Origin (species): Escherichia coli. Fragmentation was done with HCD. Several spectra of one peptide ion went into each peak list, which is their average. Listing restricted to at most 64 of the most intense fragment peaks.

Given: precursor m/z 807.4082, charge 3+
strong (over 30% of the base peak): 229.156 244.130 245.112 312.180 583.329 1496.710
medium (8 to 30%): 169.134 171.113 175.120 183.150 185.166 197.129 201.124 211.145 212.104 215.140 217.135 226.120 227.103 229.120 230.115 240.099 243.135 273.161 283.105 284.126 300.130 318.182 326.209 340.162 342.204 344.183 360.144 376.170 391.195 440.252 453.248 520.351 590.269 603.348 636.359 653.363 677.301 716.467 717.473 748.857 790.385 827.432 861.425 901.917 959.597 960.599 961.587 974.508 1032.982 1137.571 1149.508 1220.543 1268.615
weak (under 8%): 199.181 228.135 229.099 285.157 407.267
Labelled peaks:
- y1, 175.120
- y2, 312.180
- y4, 590.269
- y5, 677.301
- y6, 790.385
- y7, 861.425
- y8, 974.508
- y9, 1137.571
- y10, 1268.615
- y12, 1496.710
- y12^2, 748.857
- b2, 171.113
- b3, 285.157
- internal NGQ, 300.130
- internal VEI, 342.204
- internal PMM, 360.144
What it could be:
#1 AVNGQVEILPMMYLALSYDHR (prob. 99%)
Calculated monoisotopic mass: 2419.2028 Da
Matched intensity: 28%
Cleavages seen: 12 of 20
Order not fixed by the main ion series: A1-V2, G4-L9, P10-M11, Y18-D19